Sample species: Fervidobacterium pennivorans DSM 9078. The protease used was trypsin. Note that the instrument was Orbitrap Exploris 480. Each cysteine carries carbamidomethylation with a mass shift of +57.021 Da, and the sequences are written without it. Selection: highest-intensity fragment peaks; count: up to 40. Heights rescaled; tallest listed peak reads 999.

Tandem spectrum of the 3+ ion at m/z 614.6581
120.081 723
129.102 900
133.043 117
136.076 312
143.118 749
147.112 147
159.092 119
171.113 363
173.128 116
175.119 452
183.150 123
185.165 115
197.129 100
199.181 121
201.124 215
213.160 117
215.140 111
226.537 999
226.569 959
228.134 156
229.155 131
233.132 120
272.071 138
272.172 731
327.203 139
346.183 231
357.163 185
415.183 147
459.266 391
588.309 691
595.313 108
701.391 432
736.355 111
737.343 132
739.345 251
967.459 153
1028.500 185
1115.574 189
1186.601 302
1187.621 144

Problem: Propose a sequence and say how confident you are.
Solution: AVEDIKAGDELLEINGR
Estimated confidence: almost certain
Other possibilities: n/a

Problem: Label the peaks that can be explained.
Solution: 143.118 -> a2 | 171.113 -> b2 | 175.119 -> y1 | 346.183 -> y3 | 415.183 -> b4 | 459.266 -> y4 | 588.309 -> y5 | 701.391 -> y6 | 1028.500 -> b10 | 1115.574 -> y10 | 1186.601 -> y11

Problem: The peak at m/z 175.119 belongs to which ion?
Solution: m/z 175.119 corresponds to y1, i.e. the last residue (R), charge 1+.

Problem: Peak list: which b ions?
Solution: b2, b4 and b10.